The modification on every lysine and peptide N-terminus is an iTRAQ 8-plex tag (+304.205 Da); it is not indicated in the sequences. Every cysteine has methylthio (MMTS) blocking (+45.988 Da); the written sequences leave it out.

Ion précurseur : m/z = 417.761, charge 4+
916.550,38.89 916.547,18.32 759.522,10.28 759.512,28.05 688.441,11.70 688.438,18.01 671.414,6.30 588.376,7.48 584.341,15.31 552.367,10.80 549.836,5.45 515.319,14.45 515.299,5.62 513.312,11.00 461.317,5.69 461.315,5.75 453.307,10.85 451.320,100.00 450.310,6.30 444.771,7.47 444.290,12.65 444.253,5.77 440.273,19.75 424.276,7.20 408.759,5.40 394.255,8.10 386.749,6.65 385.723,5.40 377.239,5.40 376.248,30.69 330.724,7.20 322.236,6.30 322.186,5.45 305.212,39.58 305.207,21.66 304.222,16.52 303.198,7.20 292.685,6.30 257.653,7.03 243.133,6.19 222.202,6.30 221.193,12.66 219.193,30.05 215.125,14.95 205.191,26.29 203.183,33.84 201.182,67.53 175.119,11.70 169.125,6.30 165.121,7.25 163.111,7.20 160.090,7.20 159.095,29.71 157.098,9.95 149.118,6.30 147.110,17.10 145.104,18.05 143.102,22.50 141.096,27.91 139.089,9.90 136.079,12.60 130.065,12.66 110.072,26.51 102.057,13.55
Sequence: RINVELSTK - 99%
Formula: C59[13C]14H130N20[15N]2O21 | Theoretical neutral mass: 1667.0191 Da | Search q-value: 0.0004 | Protein: RNA-binding protein 14 (RBM14, Q96PK6) | Protein positions: 141-149 | Order taken from the database: I2-N3
Marked peaks:
916.550,38.89[b5] 916.547,18.32[unknown] 759.522,10.28[unknown] 759.512,28.05[unknown] 688.441,11.70[b3] 688.438,18.01[unknown] 671.414,6.30[b3-17] 588.376,7.48[unknown] 584.341,15.31[unknown] 552.367,10.80[y2] 549.836,5.45[b7-18(2+)] 515.319,14.45[b6(2+)] 515.299,5.62[unknown] 513.312,11.00[unknown] 461.317,5.69[unknown] 461.315,5.75[b1] 453.307,10.85[unknown] 451.320,100.00[y1] 450.310,6.30[unknown] 444.771,7.47[unknown] 444.290,12.65[unknown] 444.253,5.77[unknown] 440.273,19.75[unknown] 424.276,7.20[unknown] 408.759,5.40[unknown] 394.255,8.10[b4(2+)] 386.749,6.65[unknown] 385.723,5.40[unknown] 377.239,5.40[unknown] 376.248,30.69[unknown] 330.724,7.20[unknown] 322.236,6.30[unknown] 322.186,5.45[unknown] 305.212,39.58[tag ion] 305.207,21.66[unknown] 304.222,16.52[unknown] 303.198,7.20[unknown] 292.685,6.30[unknown] 257.653,7.03[unknown] 243.133,6.19[unknown] 222.202,6.30[unknown] 221.193,12.66[unknown] 219.193,30.05[unknown] 215.125,14.95[unknown] 205.191,26.29[unknown] 203.183,33.84[unknown] 201.182,67.53[unknown] 175.119,11.70[unknown] 169.125,6.30[unknown] 165.121,7.25[unknown] 163.111,7.20[unknown] 160.090,7.20[unknown] 159.095,29.71[unknown] 157.098,9.95[unknown] 149.118,6.30[unknown] 147.110,17.10[unknown] 145.104,18.05[unknown] 143.102,22.50[unknown] 141.096,27.91[unknown] 139.089,9.90[unknown] 136.079,12.60[unknown] 130.065,12.66[unknown] 110.072,26.51[unknown] 102.057,13.55[unknown]

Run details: The sample is from Homo sapiens. Sample conditions: strain: Calu-3; material: cells. The proteins were cleaved with trypsin. The measurements were made on TripleTOF 5600.